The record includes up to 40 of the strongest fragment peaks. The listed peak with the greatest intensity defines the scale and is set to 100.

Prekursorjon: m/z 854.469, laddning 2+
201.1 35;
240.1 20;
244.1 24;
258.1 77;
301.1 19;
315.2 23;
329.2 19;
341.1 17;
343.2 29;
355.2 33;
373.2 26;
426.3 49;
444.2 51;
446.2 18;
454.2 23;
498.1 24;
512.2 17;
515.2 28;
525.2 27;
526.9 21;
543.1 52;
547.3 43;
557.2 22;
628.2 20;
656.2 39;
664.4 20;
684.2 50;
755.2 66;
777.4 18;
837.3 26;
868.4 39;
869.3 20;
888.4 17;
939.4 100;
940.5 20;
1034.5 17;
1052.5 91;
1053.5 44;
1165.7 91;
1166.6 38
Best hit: AEGADVIIALAHTGIEK - near certain
Chemical formula: C75H126N20O25; Theoretical neutral mass: 1706.9203 Da; Bonds covered: 12 of 16; Taxon: Bacillus subtilis
Peak labels: {"446.2": "y4", "547.3": "y5", "684.2": "y6", "755.2": "y7", "868.4": "y8", "939.4": "y9", "1052.5": "y10", "526.9": "y10++", "1165.7": "y11", "201.1": "b2", "258.1": "b3", "329.2": "b4", "444.2": "b5", "543.1": "b6", "656.2": "b7", "1034.5": "y10-H2O", "240.1": "b3-H2O", "525.2": "b6-H2O", "301.1": "a4", "515.2": "a6", "628.2": "a7", "869.3": "y8 isotope", "940.5": "y9 isotope", "1053.5": "y10 isotope", "1166.6": "y11 isotope"}

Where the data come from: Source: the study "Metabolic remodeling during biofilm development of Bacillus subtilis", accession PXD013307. Sample species: Bacillus subtilis subsp. subtilis NCIB 3610 = ATCC 6051 = DSM 10. Sample conditions: strain: NCIB 3610; material: pellicle biofilm cells; time: 32 h. The peptides result from digestion with trypsin. Method used for fragmentation: HCD. Fragment m/z values are accurate only to about 0.5.